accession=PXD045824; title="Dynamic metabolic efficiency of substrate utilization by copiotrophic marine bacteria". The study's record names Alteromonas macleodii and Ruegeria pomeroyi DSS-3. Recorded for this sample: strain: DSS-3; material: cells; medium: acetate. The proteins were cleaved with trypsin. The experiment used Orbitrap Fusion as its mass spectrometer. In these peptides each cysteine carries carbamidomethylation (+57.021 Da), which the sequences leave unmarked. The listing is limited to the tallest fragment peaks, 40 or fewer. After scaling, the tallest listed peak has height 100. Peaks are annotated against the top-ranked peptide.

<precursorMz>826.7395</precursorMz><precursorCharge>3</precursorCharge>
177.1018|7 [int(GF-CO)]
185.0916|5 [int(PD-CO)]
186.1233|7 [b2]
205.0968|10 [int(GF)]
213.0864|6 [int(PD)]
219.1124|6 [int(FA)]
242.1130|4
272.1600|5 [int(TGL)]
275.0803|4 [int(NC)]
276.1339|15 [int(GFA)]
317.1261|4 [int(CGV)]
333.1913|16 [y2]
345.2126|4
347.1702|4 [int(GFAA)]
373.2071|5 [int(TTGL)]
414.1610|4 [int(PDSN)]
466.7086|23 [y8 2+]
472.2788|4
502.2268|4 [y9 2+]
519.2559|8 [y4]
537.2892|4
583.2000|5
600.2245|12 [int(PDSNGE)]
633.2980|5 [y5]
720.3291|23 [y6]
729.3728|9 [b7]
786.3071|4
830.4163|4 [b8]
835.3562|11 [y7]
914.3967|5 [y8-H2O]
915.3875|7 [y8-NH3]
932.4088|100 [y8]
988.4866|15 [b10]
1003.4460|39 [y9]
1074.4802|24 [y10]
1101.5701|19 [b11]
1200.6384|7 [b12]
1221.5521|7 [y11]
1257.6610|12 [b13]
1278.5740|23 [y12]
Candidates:
1. GKLNCGVTTGLVGFAAPDSNGEWK (confidence 0.99)
PTMs: only the fixed ones
Chemical formula: C108H168N30O35S
Calculated monoisotopic mass: 2477.2009 Da
Share of listed intensity explained: 95%
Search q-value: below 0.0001
Order taken from the database: G1-K2, L3-V7, T9-G10, G21-E22, W23-K24